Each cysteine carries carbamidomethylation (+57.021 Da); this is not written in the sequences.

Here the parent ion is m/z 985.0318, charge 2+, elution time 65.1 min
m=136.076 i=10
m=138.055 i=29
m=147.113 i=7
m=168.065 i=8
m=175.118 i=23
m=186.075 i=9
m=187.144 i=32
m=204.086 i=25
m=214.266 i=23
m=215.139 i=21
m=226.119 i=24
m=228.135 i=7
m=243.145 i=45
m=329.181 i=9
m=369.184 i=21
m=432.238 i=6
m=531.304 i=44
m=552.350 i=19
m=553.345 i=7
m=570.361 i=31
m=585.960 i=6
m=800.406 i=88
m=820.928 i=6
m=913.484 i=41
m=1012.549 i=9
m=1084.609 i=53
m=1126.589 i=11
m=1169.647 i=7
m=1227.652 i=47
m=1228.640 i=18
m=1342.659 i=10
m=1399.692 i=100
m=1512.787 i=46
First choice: TINKLGDTNVLPGDVAWR, probability 99%
Molecular formula: C87H141N25O27
Precursor mass error: +3.1 ppm
Intensity explained: 72%
Cleavages seen: 13 of 17
Species: Dreissena polymorpha
Observed mass: 1968.049 Da
Residues whose order the peaks leave open: T1-I2, P12-D14, A16-W17
Assignments:
m=136.076 i=10 (?)
m=138.055 i=29 (?)
m=147.113 i=7 (?)
m=168.065 i=8 (?)
m=175.118 i=23 (y1)
m=186.075 i=9 (?)
m=187.144 i=32 (a2)
m=204.086 i=25 (?)
m=214.266 i=23 (?)
m=215.139 i=21 (b2)
m=226.119 i=24 (?)
m=228.135 i=7 (internal IN)
m=243.145 i=45 (internal NK)
m=329.181 i=9 (b3)
m=369.184 i=21 (?)
m=432.238 i=6 (y3)
m=531.304 i=44 (y4)
m=552.350 i=19 (b5-H2O)
m=553.345 i=7 (b5-NH3)
m=570.361 i=31 (b5)
m=585.960 i=6 (?)
m=800.406 i=88 (y7)
m=820.928 i=6 (y15(2+))
m=913.484 i=41 (y8)
m=1012.549 i=9 (y9)
m=1084.609 i=53 (?)
m=1126.589 i=11 (y10)
m=1169.647 i=7 (b11)
m=1227.652 i=47 (y11)
m=1228.640 i=18 (?)
m=1342.659 i=10 (y12)
m=1399.692 i=100 (y13)
m=1512.787 i=46 (y14)

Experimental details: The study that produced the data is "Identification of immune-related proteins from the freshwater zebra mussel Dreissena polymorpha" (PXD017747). The sample was taken from Dreissena polymorpha. The protease used was trypsin. The measurements were made on Q Exactive HF.